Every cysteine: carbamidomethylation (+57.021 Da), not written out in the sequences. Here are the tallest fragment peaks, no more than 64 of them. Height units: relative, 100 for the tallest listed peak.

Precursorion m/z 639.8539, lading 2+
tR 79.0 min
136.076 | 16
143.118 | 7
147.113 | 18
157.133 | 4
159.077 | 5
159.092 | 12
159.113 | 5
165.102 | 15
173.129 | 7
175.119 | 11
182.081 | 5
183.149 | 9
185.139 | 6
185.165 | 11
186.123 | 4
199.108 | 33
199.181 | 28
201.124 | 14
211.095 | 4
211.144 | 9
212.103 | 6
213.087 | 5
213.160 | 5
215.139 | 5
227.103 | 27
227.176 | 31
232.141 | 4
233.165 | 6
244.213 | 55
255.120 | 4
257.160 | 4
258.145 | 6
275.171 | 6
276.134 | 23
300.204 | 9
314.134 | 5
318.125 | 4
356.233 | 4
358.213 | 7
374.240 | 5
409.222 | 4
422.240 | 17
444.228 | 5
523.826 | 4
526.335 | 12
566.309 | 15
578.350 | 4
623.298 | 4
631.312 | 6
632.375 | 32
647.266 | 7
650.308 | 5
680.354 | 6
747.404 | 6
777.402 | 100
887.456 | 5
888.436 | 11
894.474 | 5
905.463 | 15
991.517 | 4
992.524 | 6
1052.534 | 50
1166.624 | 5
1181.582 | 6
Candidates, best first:
1. ILFQPNPFFR | 99%
Mods: none | Chemical formula: C64H91N15O13 | Theoretical neutral mass: 1277.6921 Da | Matched intensity: 36% | Cleavages seen: 6 of 9 | Protein's organism: Entamoeba histolytica | Neutral mass: 1277.693 Da | Order not shown by the fragments: P7-F9
Ions assigned: 777.402 -> y6 | 1052.534 -> y8 | 227.176 -> b2 | 199.181 -> a2 | 566.309 -> y4 | 905.463 -> y7 | 888.436 -> y7-NH3 | 175.119 -> y1 | 680.354 -> y5 | 374.240 -> b3 | 356.233 -> b3-H2O

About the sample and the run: This sample is of Entamoeba histolytica HM-1:IMSS origin. Experimental condition: strain: HM-1:IMSS; material: trophozoites; genotype: HA-EhRacM overexpression; treatment: DSP crosslinking; medium: BIS medium; extract: anti-HA co-immunoprecipitation eluate. Protease used: trypsin. MS used: Orbitrap Fusion Lumos.